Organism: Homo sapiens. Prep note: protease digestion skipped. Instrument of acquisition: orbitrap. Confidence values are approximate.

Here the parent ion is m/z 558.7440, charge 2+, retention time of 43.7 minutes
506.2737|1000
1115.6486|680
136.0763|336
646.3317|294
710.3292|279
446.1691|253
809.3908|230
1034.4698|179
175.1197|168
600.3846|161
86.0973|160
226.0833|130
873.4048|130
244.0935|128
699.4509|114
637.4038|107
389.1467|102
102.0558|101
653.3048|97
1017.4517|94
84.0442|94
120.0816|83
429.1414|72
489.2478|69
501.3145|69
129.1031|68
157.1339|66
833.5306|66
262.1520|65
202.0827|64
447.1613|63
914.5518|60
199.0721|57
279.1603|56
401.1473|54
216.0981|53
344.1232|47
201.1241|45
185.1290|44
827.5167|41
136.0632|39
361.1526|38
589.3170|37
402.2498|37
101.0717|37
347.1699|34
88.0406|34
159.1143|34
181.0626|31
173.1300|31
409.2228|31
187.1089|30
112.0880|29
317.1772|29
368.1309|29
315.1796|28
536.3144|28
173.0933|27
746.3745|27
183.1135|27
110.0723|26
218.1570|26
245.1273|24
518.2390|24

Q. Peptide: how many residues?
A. 9 amino acid residues.

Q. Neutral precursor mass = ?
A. 1115.473 Da, from (m/z − 1.00728) × 2.

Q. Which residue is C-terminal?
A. The residue is arginine (R).

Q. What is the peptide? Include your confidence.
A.
* ENYGM(ox)PFSR	0.99

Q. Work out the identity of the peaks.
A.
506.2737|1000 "y4"
1115.6486|680 "unknown"
136.0763|336 "Imm-Y"
646.3317|294 "y6-CH4SO"
710.3292|279 "y6"
446.1691|253 "b4-H2O"
809.3908|230 "unknown"
1034.4698|179 "unknown"
175.1197|168 "y1"
600.3846|161 "unknown"
86.0973|160 "unknown"
226.0833|130 "b2-H2O"
873.4048|130 "y7"
244.0935|128 "b2"
699.4509|114 "unknown"
637.4038|107 "unknown"
389.1467|102 "b3-H2O"
102.0558|101 "a1"
653.3048|97 "y5"
1017.4517|94 "unknown"
84.0442|94 "Imm-E-H2O"
120.0816|83 "Imm-F"
429.1414|72 "unknown"
489.2478|69 "y4-NH3"
501.3145|69 "unknown"
129.1031|68 "unknown"
157.1339|66 "unknown"
833.5306|66 "unknown"
262.1520|65 "y2"
202.0827|64 "unknown"
447.1613|63 "unknown"
914.5518|60 "unknown"
199.0721|57 "unknown"
279.1603|56 "unknown"
401.1473|54 "unknown"
216.0981|53 "a2"
344.1232|47 "unknown"
201.1241|45 "unknown"
185.1290|44 "unknown"
827.5167|41 "unknown"
136.0632|39 "unknown"
361.1526|38 "unknown"
589.3170|37 "unknown"
402.2498|37 "unknown"
101.0717|37 "unknown"
347.1699|34 "unknown"
88.0406|34 "unknown"
159.1143|34 "unknown"
181.0626|31 "unknown"
173.1300|31 "unknown"
409.2228|31 "y3"
187.1089|30 "unknown"
112.0880|29 "Imm-R-NH3"
317.1772|29 "unknown"
368.1309|29 "internal YGM(ox)"
315.1796|28 "unknown"
536.3144|28 "unknown"
173.0933|27 "unknown"
746.3745|27 "unknown"
183.1135|27 "unknown"
110.0723|26 "unknown"
218.1570|26 "unknown"
245.1273|24 "y2-NH3"
518.2390|24 "unknown"

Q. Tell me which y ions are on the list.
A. y1, y2, y3, y4, y5, y6 and y7.

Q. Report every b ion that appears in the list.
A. b2.